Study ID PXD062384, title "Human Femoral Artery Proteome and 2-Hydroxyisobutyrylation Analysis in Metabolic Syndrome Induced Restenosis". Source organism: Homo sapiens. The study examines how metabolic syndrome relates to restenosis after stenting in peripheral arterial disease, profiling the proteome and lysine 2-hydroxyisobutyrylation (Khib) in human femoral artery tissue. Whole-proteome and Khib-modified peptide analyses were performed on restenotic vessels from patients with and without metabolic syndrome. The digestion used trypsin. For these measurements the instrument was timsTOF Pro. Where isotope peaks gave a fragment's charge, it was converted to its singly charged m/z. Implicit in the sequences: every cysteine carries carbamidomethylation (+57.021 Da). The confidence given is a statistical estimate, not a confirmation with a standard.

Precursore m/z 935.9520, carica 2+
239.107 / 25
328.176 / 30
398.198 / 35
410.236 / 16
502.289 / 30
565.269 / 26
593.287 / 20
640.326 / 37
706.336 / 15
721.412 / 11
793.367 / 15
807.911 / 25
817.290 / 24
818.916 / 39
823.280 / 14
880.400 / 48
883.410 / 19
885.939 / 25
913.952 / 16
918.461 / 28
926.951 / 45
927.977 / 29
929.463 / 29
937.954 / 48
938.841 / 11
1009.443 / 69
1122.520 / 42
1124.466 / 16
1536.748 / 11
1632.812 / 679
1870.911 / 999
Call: THPQTALLESSCENKR (very likely, 90%)
Modified residues: only the fixed ones
Chemical formula: C76H127N25O28S
Precursor error: -5.8 ppm
Bonds covered: 6 of 15
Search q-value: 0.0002
Protein match: Matrilin-2 (MATN2, O00339)
Location: 40-55
Taxon: Homo sapiens
Precursor neutral mass: 1869.889 Da
Order not fixed by the main ion series: T1-H2, P3-L7, C12-R16
Peak labels: y5 = 706.336 | y6 = 793.367 | y14-H2O^2+ = 807.911 | y7 = 880.400 | precursor-H2O^2+ = 926.951 | y8 = 1009.443 | y9 = 1122.520 | y14 = 1632.812 | precursor = 1870.911